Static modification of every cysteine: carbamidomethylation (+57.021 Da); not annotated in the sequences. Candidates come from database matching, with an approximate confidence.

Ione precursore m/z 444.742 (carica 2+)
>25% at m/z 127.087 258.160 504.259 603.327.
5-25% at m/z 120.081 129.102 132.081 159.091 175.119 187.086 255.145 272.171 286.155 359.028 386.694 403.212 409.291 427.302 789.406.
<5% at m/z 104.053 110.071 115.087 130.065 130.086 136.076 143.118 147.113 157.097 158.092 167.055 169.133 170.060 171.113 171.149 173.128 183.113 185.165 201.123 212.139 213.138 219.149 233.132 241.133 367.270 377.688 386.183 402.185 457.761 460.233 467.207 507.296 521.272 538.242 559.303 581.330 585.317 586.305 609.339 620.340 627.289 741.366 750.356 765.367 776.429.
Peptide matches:
1. VWVTMPR, probability 99%
Mods: none
Molecular formula: C41H65N11O9S
Theoretical neutral mass: 887.4687 Da
Intensity explained: 58%
Cleavages seen: 6 of 6
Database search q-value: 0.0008
Stretches of unproven order: none
Explained peaks: y5+ = 603.327, y4+ = 504.259, a2+ = 258.160, b2+ = 286.155, y6+ = 789.406, y2-NH3+ = 255.145, imm. W = 159.091, y6-NH3++ = 386.694, y1+ = 175.119, y2+ = 272.171, y3+ = 403.212, y5-H2O+ = 585.317, y3-NH3+ = 386.183, internal VT = 201.123, internal VT-CO = 173.128, y1-NH3+ = 158.092, imm. M = 104.053, y5-NH3+ = 586.305, internal VT-H2O = 183.113

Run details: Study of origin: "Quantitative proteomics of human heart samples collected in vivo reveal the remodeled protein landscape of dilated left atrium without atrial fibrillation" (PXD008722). Species of origin: Homo sapiens. The proteins were cleaved with trypsin. Instrument = Q Exactive; fragmentation = HCD.